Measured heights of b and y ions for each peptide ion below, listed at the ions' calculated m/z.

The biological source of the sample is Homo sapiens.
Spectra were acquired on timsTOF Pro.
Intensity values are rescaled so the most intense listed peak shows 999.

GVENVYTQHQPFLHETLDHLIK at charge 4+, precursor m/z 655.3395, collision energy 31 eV
260.197:979 <y2>
499.251:646 <b5>
510.340:617 <y4>
625.367:548 <y5>
683.380:509 <y11^2>
731.906:519 <y12^2>
738.451:999 <y6>
839.499:627 <y7>
864.465:696 <y14^2>
928.494:970 <y15^2>
968.541:705 <y8>
1105.600:999 <y9>
1462.805:558 <y12>

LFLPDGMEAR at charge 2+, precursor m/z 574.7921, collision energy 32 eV
246.156:999 <y2>
261.160:789 <b2>
563.261:881 <y5>
678.288:646 <y6>
775.340:739 <y7>
888.424:403 <y8>
1035.493:646 <y9>

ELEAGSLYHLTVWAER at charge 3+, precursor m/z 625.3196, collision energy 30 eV
243.134:659 <b2>
372.177:646 <b3>
375.199:440 <y3>
561.278:799 <y4>
687.862:726 <y11^2>
716.373:546 <y12^2>
751.891:559 <y13^2>
761.394:266 <y6>
816.412:646 <y14^2>
872.954:999 <y15^2>
874.478:719 <y7>
1011.537:433 <y8>
1174.600:360 <y9>

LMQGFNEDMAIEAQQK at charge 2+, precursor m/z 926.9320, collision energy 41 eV
373.190:206 <b3>
403.230:491 <y3>
430.212:769 <b4>
474.267:999 <y4>
577.280:619 <b5>
603.310:658 <y5>
716.394:698 <y6>
787.431:682 <y7>
820.366:325 <b7>
918.471:587 <y8>
1033.498:801 <y9>
1066.433:833 <b9>
1162.541:436 <y10>
1276.584:206 <y11>
1480.674:349 <y13>

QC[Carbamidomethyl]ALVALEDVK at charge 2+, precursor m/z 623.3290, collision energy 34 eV
246.181:444 <y2>
360.134:392 <b3>
361.208:493 <y3>
473.218:718 <b4>
490.251:475 <y4>
572.286:405 <b5>
603.335:634 <y5>
674.372:999 <y6>
756.407:269 <b7>
773.440:612 <y7>
885.450:194 <b8>
886.524:577 <y8>
957.562:396 <y9>
1000.477:290 <b9>
1117.592:238 <y10>

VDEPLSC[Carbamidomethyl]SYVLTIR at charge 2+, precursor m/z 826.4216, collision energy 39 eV
215.103:592 <b2>
344.145:792 <b3>
389.251:999 <y3>
502.335:442 <y4>
554.282:685 <b5>
601.403:485 <y5>
641.314:606 <b6>
764.466:763 <y6>
801.345:357 <b7>
851.499:414 <y7>
888.377:385 <b8>
1011.529:720 <y8>
1098.561:293 <y9>
1150.509:400 <b10>
1211.645:64 <y10>
1308.698:671 <y11>